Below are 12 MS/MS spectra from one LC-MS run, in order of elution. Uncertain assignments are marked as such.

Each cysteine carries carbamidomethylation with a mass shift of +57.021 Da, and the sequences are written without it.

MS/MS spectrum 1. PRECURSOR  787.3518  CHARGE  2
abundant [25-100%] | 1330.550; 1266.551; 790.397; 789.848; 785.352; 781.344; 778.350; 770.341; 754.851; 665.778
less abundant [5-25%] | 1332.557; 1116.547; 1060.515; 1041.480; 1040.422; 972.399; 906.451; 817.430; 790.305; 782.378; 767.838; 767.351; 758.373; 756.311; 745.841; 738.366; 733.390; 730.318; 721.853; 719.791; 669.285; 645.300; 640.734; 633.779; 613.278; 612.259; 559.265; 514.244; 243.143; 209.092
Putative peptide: NKPGGFSSM(+15.99)GSMGSGR picked at isotope +1
Probability: 20%
Runners-up: NKPGGFSSMGSM(+15.99)GSGR picked at isotope +1, probability 10%
The fragments leave the site open.
Peak labels (best match): 665.778: y(14)^2, 754.851: p-CH4SO^2, 1330.550: y(14), 778.350: p-NH3^2, 1266.551: y(14)-CH4SO, 633.779: y(14)-CH4SO^2, 243.143: b(2), 972.399: y(10)

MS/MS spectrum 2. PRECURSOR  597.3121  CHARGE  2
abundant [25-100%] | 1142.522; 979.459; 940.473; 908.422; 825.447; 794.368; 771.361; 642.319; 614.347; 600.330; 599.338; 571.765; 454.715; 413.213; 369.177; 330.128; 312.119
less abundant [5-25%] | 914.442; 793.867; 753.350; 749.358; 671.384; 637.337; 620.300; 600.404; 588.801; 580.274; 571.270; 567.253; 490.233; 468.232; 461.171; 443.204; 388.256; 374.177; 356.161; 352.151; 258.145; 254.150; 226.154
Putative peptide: (+26.02)-VQDPNPELQK
Probability: 40%
Runners-up: none in contention
Peak labels: 825.447: y(7), 940.473: y(8), 369.177: b(3), 614.347: y(5), 388.256: y(3), 226.154: a(2), 352.151: b(3)-NH3, 254.150: b(2), 258.145: y(2)-NH3, 588.801: p-NH3^2, 580.274: b(5)

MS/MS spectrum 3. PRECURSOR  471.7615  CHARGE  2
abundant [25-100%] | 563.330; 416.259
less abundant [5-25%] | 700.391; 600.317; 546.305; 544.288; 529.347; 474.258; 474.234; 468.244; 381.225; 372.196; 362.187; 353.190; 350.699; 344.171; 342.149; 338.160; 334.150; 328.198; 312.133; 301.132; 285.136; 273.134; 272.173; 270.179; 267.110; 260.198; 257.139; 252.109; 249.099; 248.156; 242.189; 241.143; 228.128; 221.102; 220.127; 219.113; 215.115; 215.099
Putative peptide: IEHFALGR
Probability: 65%
Runners-up: none in contention
Peak labels: 563.330: y(5), 416.259: y(4), 249.099: EH-H2O internal, 700.391: y(6), 285.136: HF internal, 267.110: EH internal, 257.139: HF-CO internal, 328.198: y(3)-NH3, 362.187: b(3)-H2O, 219.113: FA internal, 350.699: y(6)^2, 546.305: y(5)-NH3, 215.115: y(2)-NH3

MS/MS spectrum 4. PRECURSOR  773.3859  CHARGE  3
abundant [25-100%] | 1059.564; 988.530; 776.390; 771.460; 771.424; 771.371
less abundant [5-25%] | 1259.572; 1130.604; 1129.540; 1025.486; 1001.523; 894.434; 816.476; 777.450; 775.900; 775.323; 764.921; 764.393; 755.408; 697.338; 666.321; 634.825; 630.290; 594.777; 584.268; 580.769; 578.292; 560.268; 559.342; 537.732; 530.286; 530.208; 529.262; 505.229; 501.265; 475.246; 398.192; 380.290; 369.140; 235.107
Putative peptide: VLTQHNSNMYAAN(+0.98)GSGIVLAEK
Probability: 85%
Runners-up: none in contention
Modified residues: deamidation on N13
Residues whose order the peaks leave open: V1-N8, N13-G14, S15-I17, V18-K22
Peak labels: 988.530: y(10), 1059.564: y(11), 1130.604: y(12), 1025.486: b(9), 594.777: b(10)^2, 530.286: y(11)^2, 894.434: b(8), 630.290: b(11)^2, 559.342: y(5), 816.476: y(8), 1259.572: b(11)

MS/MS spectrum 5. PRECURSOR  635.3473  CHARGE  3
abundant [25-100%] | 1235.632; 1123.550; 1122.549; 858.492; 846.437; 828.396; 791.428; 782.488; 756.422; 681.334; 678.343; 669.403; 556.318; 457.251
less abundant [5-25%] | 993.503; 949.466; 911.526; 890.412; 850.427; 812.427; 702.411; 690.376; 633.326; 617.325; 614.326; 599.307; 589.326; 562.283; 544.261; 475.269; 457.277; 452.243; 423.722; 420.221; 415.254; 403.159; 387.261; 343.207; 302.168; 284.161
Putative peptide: (+26.02)-KAPEPEPAFEILVNPAR
Probability: 30%
Runners-up: none in contention
Peak labels: 556.318: y(5), 669.403: y(6), 846.437: b(8), 457.251: y(4), 1123.550: b(10)+i, 782.488: y(7), 1122.549: b(10), 678.343: b(6), 791.428: y(14)^2, 1235.632: b(11), 911.526: y(8), 993.503: b(9), 343.207: y(3), 423.722: b(8)^2, 452.243: b(4)

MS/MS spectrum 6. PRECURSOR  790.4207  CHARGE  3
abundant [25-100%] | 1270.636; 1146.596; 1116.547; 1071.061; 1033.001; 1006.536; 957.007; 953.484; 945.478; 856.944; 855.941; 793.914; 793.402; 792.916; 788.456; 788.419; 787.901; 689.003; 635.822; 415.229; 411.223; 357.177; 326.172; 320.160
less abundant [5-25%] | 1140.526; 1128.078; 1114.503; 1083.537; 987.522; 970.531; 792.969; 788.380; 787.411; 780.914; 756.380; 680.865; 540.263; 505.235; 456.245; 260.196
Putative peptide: LNEVSLPFIVLHGEDDKVTDK picked at isotope +1
Probability: 90%
Runners-up: none in contention
Modified residues: none
Residues whose order the peaks leave open: S5-L6, P7-K21
Peak labels: 957.007: y(17)^2, 357.177: b(3), 856.944: y(15)^2, 1071.061: y(19)^2, 945.478: b(17)-NH3^2, 1006.536: y(18)^2, 1128.078: y(20)^2, 456.245: b(4)

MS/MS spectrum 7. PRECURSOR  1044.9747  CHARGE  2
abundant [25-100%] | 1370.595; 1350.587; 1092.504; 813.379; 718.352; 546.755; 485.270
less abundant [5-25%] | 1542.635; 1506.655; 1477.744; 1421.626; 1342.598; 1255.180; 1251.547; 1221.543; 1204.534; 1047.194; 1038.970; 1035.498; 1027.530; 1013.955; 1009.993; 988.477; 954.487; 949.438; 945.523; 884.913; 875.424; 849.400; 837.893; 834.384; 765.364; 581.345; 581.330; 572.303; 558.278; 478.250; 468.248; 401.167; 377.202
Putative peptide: LTDETGAFCFEVPPGEYR picked at isotope +1
Probability: 45%
Runners-up: none in contention
Peak labels: 718.352: y(6), 1370.595: b(12), 1342.598: a(12)

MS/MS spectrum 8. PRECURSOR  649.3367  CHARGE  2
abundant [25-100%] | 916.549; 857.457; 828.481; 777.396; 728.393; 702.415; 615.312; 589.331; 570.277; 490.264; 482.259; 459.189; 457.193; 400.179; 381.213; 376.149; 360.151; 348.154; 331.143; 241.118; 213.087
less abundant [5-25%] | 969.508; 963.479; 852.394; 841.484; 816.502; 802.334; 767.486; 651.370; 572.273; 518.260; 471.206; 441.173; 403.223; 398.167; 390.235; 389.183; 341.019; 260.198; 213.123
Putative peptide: (+26.02)-VDSELIYAYAK
Probability: 80%
Runners-up: none in contention
Peak labels: 615.312: y(5), 241.118: b(2), 381.213: y(3), 457.193: b(4), 570.277: b(5), 728.393: y(6), 213.123: a(2), 841.484: y(7)

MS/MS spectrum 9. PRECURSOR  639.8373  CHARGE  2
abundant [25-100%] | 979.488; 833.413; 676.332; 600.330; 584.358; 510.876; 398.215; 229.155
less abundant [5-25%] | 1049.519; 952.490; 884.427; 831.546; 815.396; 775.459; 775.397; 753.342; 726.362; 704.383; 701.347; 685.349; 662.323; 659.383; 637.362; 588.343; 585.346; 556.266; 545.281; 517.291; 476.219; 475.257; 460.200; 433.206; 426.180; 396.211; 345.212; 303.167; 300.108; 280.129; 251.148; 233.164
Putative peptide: LHFFMVGFAPL
Probability: 99%
Runners-up: none in contention
Modified residues: none
Residues whose order the peaks leave open: L1-H2, G7-F8, P10-L11
Peak labels: 229.155: y(2), 979.488: b(8), 398.215: b(3), 676.332: b(5), 775.397: b(6), 545.281: b(4), 251.148: b(2), 517.291: a(4)

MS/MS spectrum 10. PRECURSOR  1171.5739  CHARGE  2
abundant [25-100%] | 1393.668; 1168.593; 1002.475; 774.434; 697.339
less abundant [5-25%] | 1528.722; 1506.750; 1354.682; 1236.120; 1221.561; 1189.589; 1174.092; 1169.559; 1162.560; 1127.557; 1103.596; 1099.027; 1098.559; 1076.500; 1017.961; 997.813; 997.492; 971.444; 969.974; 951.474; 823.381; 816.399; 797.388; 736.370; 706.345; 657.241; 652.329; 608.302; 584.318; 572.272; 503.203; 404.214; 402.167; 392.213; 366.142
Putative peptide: (+26.02)-TYLFTYSSSYESLSLDQLAK
Probability: 40%
Runners-up: none in contention
Peak labels: 774.434: y(7), 969.974: y(17)^2, 1076.500: b(9), 404.214: b(3), 797.388: b(6)-H2O, 1162.560: p-H2O^2, 1099.027: y(19)-H2O^2, 652.329: b(5), 1221.561: b(10)-H2O, 1103.596: y(10), 971.444: b(8)-H2O

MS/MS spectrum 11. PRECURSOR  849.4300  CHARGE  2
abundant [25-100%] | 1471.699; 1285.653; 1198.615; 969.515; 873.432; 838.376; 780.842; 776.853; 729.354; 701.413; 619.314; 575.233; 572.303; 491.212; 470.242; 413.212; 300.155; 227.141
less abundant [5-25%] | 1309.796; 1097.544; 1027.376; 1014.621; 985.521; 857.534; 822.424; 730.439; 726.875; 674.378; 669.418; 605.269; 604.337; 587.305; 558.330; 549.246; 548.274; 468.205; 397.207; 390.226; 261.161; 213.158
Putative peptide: (+42.01)-LAWSTQFENFLATK
Probability: 40%
Runners-up: none in contention
Peak labels: 1285.653: y(11), 1198.615: y(10), 969.515: y(8), 227.141: b(2), 729.354: b(6), 413.212: b(3), 1471.699: y(12), 1097.544: y(9), 822.424: y(7)

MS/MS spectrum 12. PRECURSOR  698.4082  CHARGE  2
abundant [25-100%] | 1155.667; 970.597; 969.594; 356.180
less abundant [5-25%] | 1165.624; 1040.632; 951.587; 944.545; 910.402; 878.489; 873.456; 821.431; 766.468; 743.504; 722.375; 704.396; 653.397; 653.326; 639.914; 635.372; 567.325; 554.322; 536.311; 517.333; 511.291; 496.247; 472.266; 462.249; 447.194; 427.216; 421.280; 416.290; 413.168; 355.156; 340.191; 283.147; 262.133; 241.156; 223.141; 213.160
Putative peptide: (+42.01)-VVDAPEILTVLGK
Probability: 85%
Runners-up: none in contention
Modified residues: acetylation on the N-terminus
Residues whose order the peaks leave open: V1-V2, P5-E6, V10-K13
Peak labels: 356.180: b(3), 1155.667: y(11), 969.594: y(9), 213.160: a(2), 413.168: DAPE internal, 743.504: y(7), 1040.632: y(10), 554.322: PEILT internal, 241.156: b(2), 517.333: y(5), 416.290: y(4), 653.326: b(6), 223.141: b(2)-H2O, 427.216: b(4), 951.587: y(9)-H2O

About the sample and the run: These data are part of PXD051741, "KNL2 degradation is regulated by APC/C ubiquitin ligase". This sample is of Arabidopsis thaliana origin. GS-tagged KNL2 was affinity-purified on IgG magnetic beads from PSB-D cell extracts, separated by SDS-PAGE, and the gel lanes were sliced and digested in-gel with trypsin. Peptides were run on a C18 nanoLC coupled to a maXis plus UHR-QTOF with DDA and CID. Sample conditions: extract: IgG bead affinity purification, in-gel tryptic digest. The digestion used trypsin. MS/MS acquired on maXis.